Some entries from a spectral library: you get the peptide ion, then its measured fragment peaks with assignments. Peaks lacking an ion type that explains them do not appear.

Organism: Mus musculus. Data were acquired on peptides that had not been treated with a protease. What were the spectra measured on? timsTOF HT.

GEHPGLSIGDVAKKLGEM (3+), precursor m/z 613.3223
235.1189;8[int. HP]  306.1166;21[b3-18]  324.1295;50[b3]  355.1947;11[int. PGLS]  421.1806;9[b4]
577.3013;36[y5]  591.2865;8[b6]  607.3188;16[parent-18(3+)]  678.3206;16[b7]  705.3900;15[y6]
748.9091;15[y15-18(2+)]  751.9236;8[b15(2+)]  757.9180;100[y15(2+)]  776.4387;25[y7]  1047.5465;22[y10]
Posterior probability: 99%